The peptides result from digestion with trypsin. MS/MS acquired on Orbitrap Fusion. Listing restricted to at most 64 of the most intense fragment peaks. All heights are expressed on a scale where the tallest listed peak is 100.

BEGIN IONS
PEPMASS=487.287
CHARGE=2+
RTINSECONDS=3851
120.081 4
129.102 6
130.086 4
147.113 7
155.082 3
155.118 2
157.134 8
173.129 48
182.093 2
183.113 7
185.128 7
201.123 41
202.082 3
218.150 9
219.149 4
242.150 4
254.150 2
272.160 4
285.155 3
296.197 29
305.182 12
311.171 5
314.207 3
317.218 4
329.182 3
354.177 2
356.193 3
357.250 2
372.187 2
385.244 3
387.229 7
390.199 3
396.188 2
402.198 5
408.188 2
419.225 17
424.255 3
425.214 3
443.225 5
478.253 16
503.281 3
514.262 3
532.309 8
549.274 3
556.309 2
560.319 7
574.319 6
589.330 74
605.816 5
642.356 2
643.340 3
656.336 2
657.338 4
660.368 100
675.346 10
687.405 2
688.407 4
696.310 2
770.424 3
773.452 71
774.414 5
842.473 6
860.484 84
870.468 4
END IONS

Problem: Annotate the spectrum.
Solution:
ion	m/z
y1 +K	147.113
y2 +A	218.150
y3 +S	305.182
y4 +N	419.225
y5 +L	532.309
y6 +G	589.330
y7 +A	660.368
y8 +L	773.452
y8(2+)	387.229
y9 +S	860.484
b2 +IS	201.123
b3 +L	314.207
b4 +A	385.244
y1-H2O	129.102
y1-NH3	130.086
y4-NH3	402.198
y7-H2O	642.356
y7-NH3	643.340
y9-H2O	842.473
b2-H2O	183.113
b3-H2O	296.197
b5-H2O	424.255
a2	173.129
a4	357.250
int(LA-CO)	157.134
int(LA)	185.128
int(NS)	202.082
int(LAG)	242.150
int(SLA-H2O)	254.150
int(SLA)	272.160
int(GLN)	285.155
int(SLAG)	329.182
int(AGLN)	356.193
int(GLNS)	372.187

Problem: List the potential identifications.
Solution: ISLAGLNSAK
Reliability: confident, 99%

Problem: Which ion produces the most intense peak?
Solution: The ion observed at m/z 660.368 is y7. It represents the last 7 residues (AGLNSAK), charge 1+.

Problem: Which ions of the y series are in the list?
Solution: y1, y2, y3, y4, y5, y6, y7, y8 and y9.

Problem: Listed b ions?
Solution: b2, b3 and b4.

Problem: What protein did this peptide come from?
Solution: Aspartate aminotransferase (CHLRE_02g097900v5, A8I263), residues 404 to 413.